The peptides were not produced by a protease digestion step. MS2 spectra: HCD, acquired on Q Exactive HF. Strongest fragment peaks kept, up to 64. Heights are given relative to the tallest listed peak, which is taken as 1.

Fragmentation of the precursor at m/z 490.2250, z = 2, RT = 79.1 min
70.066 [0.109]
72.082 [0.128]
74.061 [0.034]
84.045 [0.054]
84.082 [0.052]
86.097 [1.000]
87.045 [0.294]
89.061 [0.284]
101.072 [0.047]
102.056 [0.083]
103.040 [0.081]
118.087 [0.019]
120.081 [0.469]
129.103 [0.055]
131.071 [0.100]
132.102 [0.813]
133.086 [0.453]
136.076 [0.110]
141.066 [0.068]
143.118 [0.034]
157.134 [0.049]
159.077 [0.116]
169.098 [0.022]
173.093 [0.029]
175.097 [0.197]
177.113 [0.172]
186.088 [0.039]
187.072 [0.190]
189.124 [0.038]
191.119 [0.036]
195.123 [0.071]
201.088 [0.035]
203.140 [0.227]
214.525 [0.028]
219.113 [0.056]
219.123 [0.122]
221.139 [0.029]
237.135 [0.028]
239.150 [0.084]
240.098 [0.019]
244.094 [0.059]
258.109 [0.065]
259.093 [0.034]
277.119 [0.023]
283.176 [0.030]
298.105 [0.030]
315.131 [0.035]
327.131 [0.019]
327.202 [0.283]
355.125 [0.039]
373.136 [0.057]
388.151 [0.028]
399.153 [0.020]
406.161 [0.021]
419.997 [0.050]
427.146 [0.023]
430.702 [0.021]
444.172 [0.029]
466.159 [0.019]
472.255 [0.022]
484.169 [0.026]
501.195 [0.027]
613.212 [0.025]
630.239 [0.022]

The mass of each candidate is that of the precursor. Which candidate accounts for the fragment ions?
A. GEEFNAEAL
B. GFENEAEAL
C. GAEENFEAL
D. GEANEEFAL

The answer is D.

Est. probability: 0.99
Peak identities: imm(E-H2O) 84.045, imm(L/I) 86.097, imm(E) 102.056, imm(F) 120.081, y1 132.102, a2 159.077, EA-CO internal 173.093, AN internal 186.088, b2 187.072, FA-CO internal 191.119, EA internal 201.088, y2 203.140, FA internal 219.113, b3-H2O 240.098, NE internal 244.094, b3 258.109, EE internal 259.093, EF internal 277.119, EAN internal 315.131, b4-NH3 355.125, NEE internal 373.136, EEF-H2O internal 388.151, EEF internal 406.161, EANE internal 444.172, b5-NH3 484.169, b5 501.195, b6-NH3 613.212, b6 630.239